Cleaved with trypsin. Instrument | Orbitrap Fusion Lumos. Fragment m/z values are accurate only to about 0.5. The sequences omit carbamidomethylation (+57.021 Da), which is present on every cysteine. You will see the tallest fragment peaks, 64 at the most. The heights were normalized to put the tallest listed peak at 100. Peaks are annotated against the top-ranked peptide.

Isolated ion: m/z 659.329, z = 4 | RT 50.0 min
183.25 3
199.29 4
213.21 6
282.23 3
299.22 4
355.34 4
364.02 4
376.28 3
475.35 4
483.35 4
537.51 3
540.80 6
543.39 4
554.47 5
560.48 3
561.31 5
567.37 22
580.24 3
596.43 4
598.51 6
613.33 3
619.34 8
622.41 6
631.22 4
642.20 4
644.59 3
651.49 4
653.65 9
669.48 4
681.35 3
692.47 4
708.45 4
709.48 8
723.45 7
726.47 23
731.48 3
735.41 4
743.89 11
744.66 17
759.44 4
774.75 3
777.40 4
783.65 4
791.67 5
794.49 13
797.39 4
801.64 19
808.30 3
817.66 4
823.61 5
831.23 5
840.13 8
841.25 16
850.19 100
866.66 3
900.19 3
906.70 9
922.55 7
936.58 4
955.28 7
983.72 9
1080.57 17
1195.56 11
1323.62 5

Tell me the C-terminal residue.
R (arginine).

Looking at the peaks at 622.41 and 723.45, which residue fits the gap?
They sit 101.04 apart, and that matches threonine (T) (residue mass 101.05).

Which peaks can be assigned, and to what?
  475.35 y3 +HYR
  622.41 y4 +F
  723.45 y5 +T
  794.49 y6 +A
  922.55 y7 +K
  743.89 y12^2
  801.64 y13^2 +D
  850.19 y14^2 +P
  567.37 y14^3
  906.70 y15^2 +L
  955.28 y16^2 +P
  983.72 y17^2 +G
  355.34 b3 +ILQ
  669.48 b6 +EGQ
  726.47 b7 +G
  823.61 b8 +P
  936.58 b9 +L
  777.40 y6-NH3
  653.65 y11-H2O^2
  651.49 b6-H2O
  708.45 b7-H2O
  709.48 b7-NH3
  199.29 a2
  841.25 y22^3 or y14-H2O^2
  1080.57 y9 or b20^2
  1195.56 y10 or y21-H2O^2

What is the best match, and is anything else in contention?
* ILQEGQGPLPDYQDGTKATFHYR, probability 99%

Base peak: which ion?
m/z 850.19, ion y14^2, the last 14 residues (PDYQDGTKATFHYR), charge 2+.

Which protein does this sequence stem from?
peptidylprolyl isomerase (AIP, A0A6J0TGX7), residues 17 to 39.

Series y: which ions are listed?
y3, y4, y5, y6, y7, y12, y13, y14, y15, y16 and y17.